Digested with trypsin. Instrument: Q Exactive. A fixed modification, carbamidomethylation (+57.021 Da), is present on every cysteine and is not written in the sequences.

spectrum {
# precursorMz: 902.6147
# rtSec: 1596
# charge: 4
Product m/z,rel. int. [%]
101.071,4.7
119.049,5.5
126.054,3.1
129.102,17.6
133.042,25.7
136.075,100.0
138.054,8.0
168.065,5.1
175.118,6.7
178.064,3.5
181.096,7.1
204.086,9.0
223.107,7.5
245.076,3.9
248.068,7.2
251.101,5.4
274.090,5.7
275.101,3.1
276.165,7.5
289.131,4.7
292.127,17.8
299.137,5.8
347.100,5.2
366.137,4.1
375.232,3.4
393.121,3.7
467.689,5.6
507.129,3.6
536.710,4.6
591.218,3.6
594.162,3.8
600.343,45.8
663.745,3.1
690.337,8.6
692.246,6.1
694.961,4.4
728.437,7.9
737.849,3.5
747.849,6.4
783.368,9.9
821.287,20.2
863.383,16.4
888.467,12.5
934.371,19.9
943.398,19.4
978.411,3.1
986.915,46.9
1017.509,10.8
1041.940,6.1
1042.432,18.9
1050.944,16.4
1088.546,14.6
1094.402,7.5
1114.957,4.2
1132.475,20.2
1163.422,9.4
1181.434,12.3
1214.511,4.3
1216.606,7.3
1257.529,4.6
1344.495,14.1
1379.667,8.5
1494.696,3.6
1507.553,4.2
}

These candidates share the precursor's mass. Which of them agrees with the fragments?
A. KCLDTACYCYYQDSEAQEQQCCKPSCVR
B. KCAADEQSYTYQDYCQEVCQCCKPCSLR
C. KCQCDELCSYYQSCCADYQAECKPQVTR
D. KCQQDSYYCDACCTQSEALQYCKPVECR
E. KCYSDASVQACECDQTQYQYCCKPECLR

(C)

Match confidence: very strong, 99%
Interpreted peaks:
136.075 imm. Y
986.915 y16²⁺
600.343 y5
133.042 imm. C(cam)
821.287 b6
1132.475 y18²⁺
934.371 b7
943.398 y15²⁺
1042.432 y17-NH3²⁺
292.127 YQ internal
1050.944 y17²⁺
863.383 y14²⁺
1088.546 y9
1344.495 b10
888.467 y7
1181.434 b9
1017.509 y8
783.368 y13²⁺
1163.422 b9-H2O
690.337 y11²⁺
1379.667 y11
728.437 y6
1094.402 b8
276.165 y2
223.107 SY-CO internal
1216.606 y10
248.068 CS internal
175.118 y1
747.849 y12²⁺
692.246 b5
1041.940 y17-H2O²⁺
467.689 b7²⁺
251.101 SY internal
347.100 CAD internal
101.071 imm. Q
289.131 b2
1257.529 y20²⁺
1507.553 b11
245.076 DE internal
591.218 b9²⁺
1494.696 y12
507.129 CCAD internal
375.232 y3
663.745 b10-H2O²⁺